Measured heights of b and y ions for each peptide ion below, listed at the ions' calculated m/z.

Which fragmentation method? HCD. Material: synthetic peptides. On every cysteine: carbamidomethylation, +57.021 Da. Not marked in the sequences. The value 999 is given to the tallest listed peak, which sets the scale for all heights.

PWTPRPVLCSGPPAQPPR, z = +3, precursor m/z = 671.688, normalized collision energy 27
175.1190 40 y1
284.1393 420 b2
333.1901 20 y6^2
369.2245 160 y3
381.7165 509 y7^2
385.1870 180 b3
410.2272 40 y8^2
417.7347 10 b7^2
453.7432 10 y9^2
474.2767 20 b8^2
497.2831 20 y4
533.7585 20 y10^2
554.2921 80 b9^2
568.3202 50 y5
590.3006 10 y11^2
597.8080 60 b10^2
626.3188 160 b11^2
638.3409 20 b5
639.8348 40 y12^2
665.3729 380 y6
674.8452 50 b12^2
688.3612 20 y13^2
758.8901 20 b14^2
762.4257 280 y7
814.9381 569 y15^2
819.4471 140 y8
822.9194 70 b15^2
865.4620 999 y16^2
906.4792 160 y9
958.5016 320 y17^2
1066.5099 50 y10
1107.5768 40 b9
1194.6088 20 b10
1251.6302 170 b11

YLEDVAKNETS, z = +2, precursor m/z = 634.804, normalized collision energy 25
106.0499 80 y1
207.0975 250 y2
277.1547 909 b2
406.1973 190 b3
496.7302 40 y9^2
521.2242 240 b4
531.7587 180 b9^2
553.2722 60 y10^2
578.2780 270 y5
582.2826 280 b10^2
620.2926 210 b5
649.3151 659 y6
691.3297 100 b6
748.3835 190 y7
863.4105 410 y8
933.4677 50 b8
992.4531 999 y9
1062.5103 290 b9
1105.5371 90 y10
1163.5579 30 b10

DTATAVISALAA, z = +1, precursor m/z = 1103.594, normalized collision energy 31
288.1190 130 b3
389.1667 140 b4
460.2038 549 b5
559.2722 999 b6
672.3563 210 b7
759.3883 90 b8
830.4254 220 b9

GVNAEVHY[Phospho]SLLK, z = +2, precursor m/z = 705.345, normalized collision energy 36
136.0737 230 immonium Y
147.1128 999 y1
157.0972 450 b2
260.1969 340 y2
271.1401 589 b3
342.1772 210 b4
420.7044 190 y6^2
460.3130 130 y4
470.2386 120 y7^2
471.2198 60 b5
519.2081 140 b9^2
534.7599 60 y8^2
570.2882 190 b6
627.2999 180 y10^2
632.2921 190 b11^2
703.3426 519 y5
707.3471 70 b7
840.4016 619 y6
939.4700 480 y7
950.3768 170 b8
1037.4088 200 b9
1068.5126 210 y8
1139.5497 170 y9
1150.4929 130 b10
1253.5925 70 y10

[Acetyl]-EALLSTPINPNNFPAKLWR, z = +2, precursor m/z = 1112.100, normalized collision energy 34
175.1190 60 y1
243.0975 669 b2
356.1816 999 b3
361.1983 70 y2
469.2657 290 b4
474.2823 90 y3
556.2977 50 b5
602.3773 30 y4
621.8408 60 y10^2
673.4144 20 y5
678.8622 60 y11^2
770.4672 180 y6
783.9306 110 y13^2
834.4545 30 y14^2
877.9705 20 y15^2
917.5356 60 y7
934.5125 10 y16^2
1031.5785 40 y8
1145.6215 30 y9
1242.6742 330 y10
1356.7172 110 y11
1469.8011 30 y12
1566.8540 310 y13
1667.9016 40 y14
1754.9337 40 y15

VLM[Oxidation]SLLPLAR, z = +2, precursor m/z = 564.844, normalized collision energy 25
175.1190 40 y1
213.1598 340 b2
246.1561 20 y2
359.2401 20 y3
360.1952 230 b3
447.2272 100 b4
456.2929 999 y4
458.7679 889 y8^2
515.3099 400 y9^2
560.3112 220 b5
569.3770 889 y5
673.3953 160 b6
682.4610 240 y6
769.4930 869 y7
916.5284 629 y8
1029.6125 20 y9

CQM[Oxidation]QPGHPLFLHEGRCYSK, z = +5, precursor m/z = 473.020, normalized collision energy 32
147.1128 480 y1
199.1077 40 y3^2
234.1448 310 y2
289.0965 390 b2
346.1591 230 y8^3
383.8538 30 y9^3
385.6843 230 y6^2
428.1654 40 b7^2
432.8766 40 y10^3
436.1319 230 b3
450.2056 589 y7^2
502.9222 619 y12^3
518.7351 889 y8^2
533.2339 120 b9^2
548.6086 160 y13^3
564.1905 190 b4
567.6157 50 y14^3
575.2771 500 y9^2
599.9666 350 y15^3
648.8113 769 y10^2
663.3101 40 b11^2
705.3533 549 y11^2
753.8798 999 y12^2
899.4040 310 y7
1036.4629 200 y8
1149.5470 30 y9

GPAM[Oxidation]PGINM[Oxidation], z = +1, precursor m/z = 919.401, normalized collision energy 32
155.0815 70 b2
166.0532 40 y1
226.1186 180 b3
280.0962 150 y2
373.1540 190 b4
393.1802 20 y3
450.2017 20 y4
527.2283 40 b6
547.2545 999 y5
640.3123 110 b7
694.2899 30 y6
754.3552 30 b8

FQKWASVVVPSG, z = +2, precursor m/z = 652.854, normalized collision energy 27
163.0713 20 y2
260.1241 999 y3
276.1343 20 b2
359.1925 70 y4
404.2292 10 b3
424.2267 10 b7^2
473.7609 30 b8^2
523.2951 10 b9^2
590.3085 20 b4
661.3456 30 b5
748.3777 20 b6
847.4461 80 b7
946.5145 130 b8
1029.5728 20 y10
1045.5829 300 b9

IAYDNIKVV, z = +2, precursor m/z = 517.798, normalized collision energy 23
118.0863 90 y1
185.1284 549 b2
217.1547 140 y2
345.2496 110 y3
348.1918 50 b3
409.7240 30 b7^2
425.7371 270 y7^2
458.3337 30 y4
459.2582 180 b8^2
461.2556 30 y8^2
463.2187 30 b4
572.3766 90 y5
577.2617 60 b5
687.4036 230 y6
690.3457 130 b6
818.4407 140 b7
850.4669 999 y7
917.5091 160 b8
921.5040 450 y8

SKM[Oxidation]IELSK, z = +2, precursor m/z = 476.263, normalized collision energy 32
147.1128 150 y1
216.1343 370 b2
234.1448 290 y2
347.2289 180 y3
363.1697 60 b3
432.7466 160 y7^2
476.2715 999 y4
589.3555 220 y5
605.2963 50 b5
718.3804 80 b6
736.3909 490 y6
805.4124 20 b7

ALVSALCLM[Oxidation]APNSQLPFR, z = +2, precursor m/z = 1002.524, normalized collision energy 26
175.1190 80 y1
185.1284 60 b2
284.1969 50 b3
371.2289 50 b4
419.2401 899 y3
442.2660 160 b5
532.3242 200 y4
555.3501 190 b6
660.3828 50 y5
715.3807 160 b7
725.3525 50 y12^2
747.4148 60 y6
781.8945 50 y13^2
817.4131 50 y14^2
828.4648 130 b8
860.9291 100 y15^2
861.4577 120 y7
910.4633 70 y16^2
958.5105 999 y8
975.5002 200 b9
1029.5476 579 y9
1046.5374 280 b10
1176.5830 400 y10
1289.6671 250 y11
1449.6978 270 y12
1472.7236 30 b14
1562.7817 110 y13
1585.8076 90 b15
1720.8510 10 y15